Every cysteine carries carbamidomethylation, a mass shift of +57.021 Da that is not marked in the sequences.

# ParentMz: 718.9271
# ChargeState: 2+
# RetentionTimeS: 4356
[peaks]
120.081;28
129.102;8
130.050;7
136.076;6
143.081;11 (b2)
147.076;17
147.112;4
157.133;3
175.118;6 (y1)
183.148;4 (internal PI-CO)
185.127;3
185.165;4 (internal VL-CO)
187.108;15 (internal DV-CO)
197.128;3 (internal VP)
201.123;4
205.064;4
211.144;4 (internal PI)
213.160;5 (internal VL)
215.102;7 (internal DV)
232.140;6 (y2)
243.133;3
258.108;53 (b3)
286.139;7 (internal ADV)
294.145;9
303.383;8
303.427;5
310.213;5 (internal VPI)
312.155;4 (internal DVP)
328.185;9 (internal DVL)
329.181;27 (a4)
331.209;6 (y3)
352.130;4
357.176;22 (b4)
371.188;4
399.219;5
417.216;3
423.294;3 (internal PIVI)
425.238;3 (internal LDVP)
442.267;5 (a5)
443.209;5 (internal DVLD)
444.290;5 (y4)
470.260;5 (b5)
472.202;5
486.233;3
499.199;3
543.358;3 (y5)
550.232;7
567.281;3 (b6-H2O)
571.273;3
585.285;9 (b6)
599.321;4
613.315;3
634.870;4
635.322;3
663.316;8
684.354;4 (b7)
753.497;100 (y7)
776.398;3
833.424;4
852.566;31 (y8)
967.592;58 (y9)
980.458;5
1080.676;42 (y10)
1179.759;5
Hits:
  AADVLDVPIVIVGR (prob. 0.99)
Modified residues: none
Chemical formula: C65H113N17O19
Monoisotopic mass: 1435.8399 Da
Mass error: -0.2 ppm
Matched intensity: 72%
Bonds covered: 11 of 13
Measured neutral mass: 1435.840 Da
Order taken from the database: P8-I9

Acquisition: Digest: trypsin. Ion dissociation was performed by HCD.